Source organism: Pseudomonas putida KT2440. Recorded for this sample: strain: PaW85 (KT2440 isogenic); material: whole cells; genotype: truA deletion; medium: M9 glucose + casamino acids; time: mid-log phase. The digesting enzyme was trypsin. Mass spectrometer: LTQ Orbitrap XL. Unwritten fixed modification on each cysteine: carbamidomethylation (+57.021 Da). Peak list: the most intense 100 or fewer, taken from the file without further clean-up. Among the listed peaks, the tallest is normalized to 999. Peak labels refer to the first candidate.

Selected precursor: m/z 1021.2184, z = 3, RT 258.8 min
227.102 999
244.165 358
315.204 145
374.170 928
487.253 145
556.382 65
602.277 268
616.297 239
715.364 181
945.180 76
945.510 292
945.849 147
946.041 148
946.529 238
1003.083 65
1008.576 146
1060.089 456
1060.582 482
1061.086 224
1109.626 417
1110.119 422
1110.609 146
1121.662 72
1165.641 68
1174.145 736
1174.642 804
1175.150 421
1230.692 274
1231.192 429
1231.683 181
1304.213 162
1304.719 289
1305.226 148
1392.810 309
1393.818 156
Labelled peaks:
* 227.102 = internal PE
* 374.170 = internal PEF
* 1174.642 = y22++ isotope
* 1174.145 = y22++
* 1060.582 = y20++ isotope
* 1060.089 = y20++
* 1231.192 = y23++ isotope
* 1110.119 = y21++ isotope
* 1175.150 = y22++ 2nd isotope
* 1109.626 = y21++
* 244.165 = y2+
* 1392.810 = y13+
* 1304.719 = y24++ isotope
* 1230.692 = y23++
* 602.277 = b5+
* 616.297 = internal PEFIE
* 1061.086 = y20++ 2nd isotope
* 1231.683 = y23++ 2nd isotope
* 715.364 = b6+
* 1304.213 = y24++
* 1393.818 = y13+ isotope
* 946.041 = y18++
* 1305.226 = y24++ 2nd isotope
* 1008.576 = y9+
* 315.204 = y3+
* 487.253 = internal LPEF
* 945.180 = y26+++
* 1121.662 = y10+
* 1165.641 = y22-NH3++
* 556.382 = y5+
Assignment: DLPEFIEVDLANAEIGTIIHLSDLKAPK
How sure: good
Other candidates: none
Modifications: none
Precursor error: -1.6 ppm
Explained intensity: 92%
Cleavages seen: 13 of 27
Protein: Large ribosomal subunit protein bL25 (rplY, Q88PX7)